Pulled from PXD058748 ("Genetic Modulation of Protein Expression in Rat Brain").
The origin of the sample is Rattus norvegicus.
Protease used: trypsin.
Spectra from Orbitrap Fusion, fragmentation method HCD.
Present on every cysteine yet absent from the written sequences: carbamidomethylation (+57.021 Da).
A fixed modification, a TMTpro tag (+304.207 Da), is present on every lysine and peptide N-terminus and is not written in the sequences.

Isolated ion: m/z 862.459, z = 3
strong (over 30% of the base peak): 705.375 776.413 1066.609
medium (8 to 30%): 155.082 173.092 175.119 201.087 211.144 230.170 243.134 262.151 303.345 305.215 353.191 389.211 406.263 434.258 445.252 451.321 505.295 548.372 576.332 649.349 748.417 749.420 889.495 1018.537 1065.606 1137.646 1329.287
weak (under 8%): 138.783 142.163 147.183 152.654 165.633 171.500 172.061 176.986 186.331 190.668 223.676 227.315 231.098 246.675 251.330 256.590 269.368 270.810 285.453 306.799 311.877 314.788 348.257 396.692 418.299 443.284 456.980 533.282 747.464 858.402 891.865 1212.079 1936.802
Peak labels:
- y1, 175.119
- tag ion, 305.215
- a1, 406.263
- b1, 434.258
- b2, 505.295
- b4, 705.375
- a5, 748.417
- b5, 776.413
- b6, 889.495
Suggested sequence: EAEAALSSLTADFQQFLRGAR
Reliability: 85%
Next best: another sequence or form [15%]
Chemical formula: C107[13C]7H182N30[15N]2O36
Monoisotopic mass: 2584.3570 Da
Observed mass: 2584.355 Da
Order not shown by the fragments: E3-A4, S7-A20